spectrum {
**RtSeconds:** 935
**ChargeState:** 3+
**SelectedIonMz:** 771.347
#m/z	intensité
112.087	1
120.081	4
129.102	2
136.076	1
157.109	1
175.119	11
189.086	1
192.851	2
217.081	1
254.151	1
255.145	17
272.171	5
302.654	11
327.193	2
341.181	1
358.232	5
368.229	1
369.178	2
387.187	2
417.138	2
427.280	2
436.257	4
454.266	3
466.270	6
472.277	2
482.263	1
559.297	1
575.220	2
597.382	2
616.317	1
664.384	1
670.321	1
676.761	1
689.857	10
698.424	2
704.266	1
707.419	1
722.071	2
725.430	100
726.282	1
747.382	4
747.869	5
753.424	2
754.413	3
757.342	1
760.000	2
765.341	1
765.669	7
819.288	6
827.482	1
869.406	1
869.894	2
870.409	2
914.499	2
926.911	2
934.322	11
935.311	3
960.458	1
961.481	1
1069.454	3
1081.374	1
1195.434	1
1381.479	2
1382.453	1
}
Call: CAERDEDDFNGESETAVLRR
Reliability: 0.99
Monoisotopic mass: 2311.0135 Da; Cleavages seen: 10 of 19; Measured neutral mass: 2311.019 Da; Residues the ladder does not order: C1-R4, G11-E12, S13-E14, T15-R19
Annotated peaks:
175.119  y1
358.232  y6²⁺
466.270  y8²⁺
559.297  y10²⁺
616.317  y11²⁺
689.857  y12²⁺
747.382  y13²⁺
869.406  y15²⁺
926.911  y16²⁺
575.220  b5
704.266  b6
819.288  b7
934.322  b8
1081.374  b9
1195.434  b10
1381.479  b12
1069.454  b19²⁺
157.109  y1-H2O
427.280  y3-NH3
597.382  y5-NH3
698.424  y6-NH3
827.482  y7-NH3
914.499  y8-NH3
765.341  p-H2O³⁺
765.669  p-NH3³⁺
112.087  imm. R-NH3
120.081  imm. F

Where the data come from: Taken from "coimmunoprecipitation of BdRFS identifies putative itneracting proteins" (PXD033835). The origin of the sample is Brachypodium distachyon. Conditions of this sample: material: leaf; health: healthy; extract: co-immunoprecipitation eluate, in-gel trypsin digest. Proteins were subjected to digestion with trypsin. Fragmentation by HCD; spectra measured on Q Exactive HF.